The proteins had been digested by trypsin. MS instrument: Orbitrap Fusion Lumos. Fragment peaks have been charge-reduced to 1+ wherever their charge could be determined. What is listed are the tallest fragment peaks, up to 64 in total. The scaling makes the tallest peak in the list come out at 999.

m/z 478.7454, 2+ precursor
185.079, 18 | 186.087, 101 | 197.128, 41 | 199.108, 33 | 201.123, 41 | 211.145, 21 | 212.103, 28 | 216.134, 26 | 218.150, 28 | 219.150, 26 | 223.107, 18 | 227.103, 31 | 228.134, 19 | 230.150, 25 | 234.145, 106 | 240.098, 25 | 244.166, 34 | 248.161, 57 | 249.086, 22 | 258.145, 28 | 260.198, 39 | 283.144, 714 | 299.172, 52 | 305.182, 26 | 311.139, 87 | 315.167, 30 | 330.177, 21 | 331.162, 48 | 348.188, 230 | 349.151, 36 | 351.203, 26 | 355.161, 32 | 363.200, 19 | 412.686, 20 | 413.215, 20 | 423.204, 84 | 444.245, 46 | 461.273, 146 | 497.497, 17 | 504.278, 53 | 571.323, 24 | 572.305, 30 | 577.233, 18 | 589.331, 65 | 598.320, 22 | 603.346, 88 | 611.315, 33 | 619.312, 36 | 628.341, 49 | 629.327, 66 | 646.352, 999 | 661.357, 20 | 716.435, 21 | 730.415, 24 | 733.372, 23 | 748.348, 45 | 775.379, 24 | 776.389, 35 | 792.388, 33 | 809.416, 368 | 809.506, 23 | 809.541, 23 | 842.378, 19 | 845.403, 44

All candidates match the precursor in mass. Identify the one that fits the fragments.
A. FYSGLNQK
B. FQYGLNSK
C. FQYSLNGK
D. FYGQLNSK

Option: D; peptide: FYGQLNSK.

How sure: almost certain
Labelled peaks: y6 at 646.352, a2 at 283.144, y7 at 809.416, y3 at 348.188, y4 at 461.273, y2 at 234.145, int GQ at 186.087, b2 at 311.139, y6-17 at 629.327, y5 at 589.331, int GQL at 299.172, y6-18 at 628.341, y3-17 at 331.162, y4-17 at 444.245, int YGQ at 349.151, y5-17 at 572.305, y6-17^2+ at 315.167, y2-18 at 216.134, y5-18 at 571.323, y3-18 at 330.177, int GQLN at 413.215, int LN at 228.134